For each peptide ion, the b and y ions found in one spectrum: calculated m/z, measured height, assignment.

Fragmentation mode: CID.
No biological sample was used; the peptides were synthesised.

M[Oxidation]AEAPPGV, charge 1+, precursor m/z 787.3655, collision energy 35
272.160|8.0 <y3>
369.213|100.0 <y4>
419.159|2.0 <b4>
440.250|11.0 <y5>
516.212|5.0 <b5>
569.293|1.0 <y6>
670.286|6.0 <b7>

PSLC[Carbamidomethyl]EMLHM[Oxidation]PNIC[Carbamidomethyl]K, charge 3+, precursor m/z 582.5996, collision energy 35
185.092|6.9 <b2>
298.176|1.7 <b3>
307.143|6.9 <y2>
458.207|13.8 <b4>
484.720|20.7 <b8(2+)>
514.754|5.2 <y8(2+)>
534.270|3.4 <y4>
558.238|32.8 <b9(2+)>
587.249|1.7 <b5>
631.323|50.0 <y5>
644.796|10.3 <y10(2+)>
663.786|8.6 <b11(2+)>
718.290|3.4 <b6>
720.328|10.3 <b12(2+)>
724.811|43.1 <y11(2+)>
778.359|12.1 <y6>
781.353|79.3 <y12(2+)>
800.343|8.6 <b13(2+)>
824.869|100.0 <y13(2+)>
831.374|12.1 <b7>
915.418|3.4 <y7>
1115.468|1.7 <b9>

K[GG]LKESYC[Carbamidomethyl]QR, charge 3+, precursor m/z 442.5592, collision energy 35
175.119|7.0 <y1>
232.108|11.0 <y3(2+)>
242.666|2.0 <b3(2+)>
303.178|32.0 <y2>
307.187|9.0 <b4(2+)>
313.639|29.0 <y4(2+)>
350.703|24.0 <b5(2+)>
356.229|16.0 <b2>
357.155|12.0 <y5(2+)>
421.677|33.0 <y6(2+)>
432.235|44.0 <b6(2+)>
463.208|100.0 <y3>
484.324|10.0 <b3>
485.724|41.0 <y7(2+)>
512.250|26.0 <b7(2+)>
542.266|23.0 <y8(2+)>
576.279|7.0 <b8(2+)>
613.367|9.0 <b4>
626.271|30.0 <y4>
700.399|12.0 <b5>
713.304|9.0 <y5>
842.346|2.0 <y6>
863.462|4.0 <b6>

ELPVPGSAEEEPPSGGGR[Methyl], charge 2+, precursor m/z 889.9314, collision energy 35
340.187|1.0 <b3>
439.255|3.0 <b4>
544.284|1.0 <y6>
641.337|32.0 <y7>
670.807|100.0 <y14(2+)>
680.361|1.0 <b7>
751.398|2.0 <b8>
768.868|51.0 <y16(2+)>
770.379|6.0 <y8>
825.410|2.0 <y17(2+)>
880.441|7.0 <b9>
899.422|3.0 <y9>
1009.484|2.0 <b10>
1028.464|5.0 <y10>
1099.501|3.0 <y11>
1138.526|12.0 <b11>
1186.533|1.0 <y12>
1243.555|1.0 <y13>
1340.608|36.0 <y14>

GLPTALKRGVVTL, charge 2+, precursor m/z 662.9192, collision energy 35
233.150|1.0 <y2>
440.250|2.0 <b5>
447.780|1.0 <b9(2+)>
478.816|2.0 <y9(2+)>
497.314|2.0 <b10(2+)>
546.848|7.0 <b11(2+)>
553.334|3.0 <b6>
577.866|100.0 <y11(2+)>
597.372|5.0 <b12(2+)>
634.408|1.0 <y12(2+)>
644.409|7.0 <y6>
772.504|6.0 <y7>
837.531|3.0 <b8>
885.588|6.0 <y8>
956.625|4.0 <y9>
993.620|4.0 <b10>
1057.673|3.0 <y10>
1092.689|2.0 <b11>
1154.726|4.0 <y11>

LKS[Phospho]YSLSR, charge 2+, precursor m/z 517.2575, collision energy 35
175.119|6.0 <y1>
242.186|85.0 <b2>
262.151|21.0 <y2>
375.235|17.0 <y3>
386.686|1.0 <b6(2+)>
396.668|1.0 <y6(2+)>
409.185|8.0 <b3>
430.202|3.0 <b7(2+)>
460.716|58.0 <y7(2+)>
462.267|40.0 <y4>
572.248|1.0 <b4>
625.330|91.0 <y5>
659.280|6.0 <b5>
772.364|6.0 <b6>
792.329|100.0 <y6>
859.396|3.0 <b7>
920.424|2.0 <y7>

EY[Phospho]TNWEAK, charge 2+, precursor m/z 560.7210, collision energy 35
218.150|51.0 <y2>
347.193|100.0 <y3>
373.080|7.0 <b2>
374.685|1.0 <y6(2+)>
474.127|2.0 <b3>
496.200|4.0 <y7(2+)>
533.272|57.0 <y4>
588.170|1.0 <b4>
647.315|29.0 <y5>
748.362|34.0 <y6>
774.249|3.0 <b5>
903.292|9.0 <b6>
974.329|3.0 <b7>
991.392|2.0 <y7>

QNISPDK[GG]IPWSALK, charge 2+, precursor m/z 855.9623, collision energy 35
260.197|2.0 <y2>
331.234|2.0 <y3>
356.193|7.0 <b3>
407.745|5.0 <y7(2+)>
418.266|6.0 <y4>
443.225|5.0 <b4>
505.767|2.0 <b8(2+)>
528.814|4.0 <y8(2+)>
540.278|2.0 <b5>
554.293|3.0 <b9(2+)>
586.327|4.0 <y9(2+)>
604.345|7.0 <y5>
634.854|70.0 <y10(2+)>
647.333|1.0 <b10(2+)>
655.305|30.0 <b6>
678.370|47.0 <y11(2+)>
690.849|20.0 <b11(2+)>
701.398|100.0 <y6>
726.367|6.0 <b12(2+)>
734.912|12.0 <y12(2+)>
782.910|9.0 <b13(2+)>
791.933|13.0 <y13(2+)>
814.482|26.0 <y7>
897.442|2.0 <b7>
1010.527|15.0 <b8>
1056.620|14.0 <y8>
1107.579|3.0 <b9>
1171.647|4.0 <y9>
1268.700|33.0 <y10>
1293.659|2.0 <b10>
1355.732|19.0 <y11>
1380.691|2.0 <b11>
1451.728|2.0 <b12>
1468.816|5.0 <y12>
1564.812|3.0 <b13>
1582.859|1.0 <y13>

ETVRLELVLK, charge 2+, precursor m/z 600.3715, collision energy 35
260.197|23.0 <y2>
359.265|7.0 <y3>
421.243|4.0 <b7(2+)>
470.777|6.0 <b8(2+)>
472.349|15.0 <y4>
485.326|3.0 <y8(2+)>
486.267|4.0 <b4>
527.319|2.0 <b9(2+)>
535.850|22.0 <y9(2+)>
714.476|5.0 <y6>
728.394|21.0 <b6>
841.478|25.0 <b7>
870.577|1.0 <y7>
940.546|100.0 <b8>
1053.630|55.0 <b9>
1070.693|1.0 <y9>

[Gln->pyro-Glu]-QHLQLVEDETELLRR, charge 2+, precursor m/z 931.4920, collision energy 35
362.182|28.0 <b3>
444.304|1.0 <y3>
458.764|2.0 <y7(2+)>
473.735|2.0 <b8(2+)>
490.241|100.0 <b4>
516.278|2.0 <y8(2+)>
557.388|13.0 <y4>
603.325|82.0 <b5>
630.333|2.0 <y10(2+)>
686.431|7.0 <y5>
702.393|29.0 <b6>
709.844|1.0 <b12(2+)>
750.904|6.0 <y12(2+)>
766.386|1.0 <b13(2+)>
787.478|19.0 <y6>
807.446|12.0 <y13(2+)>
831.436|16.0 <b7>
844.436|2.0 <b14(2+)>
875.976|9.0 <y14(2+)>
916.521|66.0 <y7>
946.463|26.0 <b8>
1031.548|21.0 <y8>
1075.505|11.0 <b9>
1160.591|7.0 <y9>
1176.553|2.0 <b10>
1259.659|6.0 <y10>
1305.596|6.0 <b11>
1372.743|3.0 <y11>
1418.680|4.0 <b12>
1531.764|3.0 <b13>
1687.865|19.0 <b14>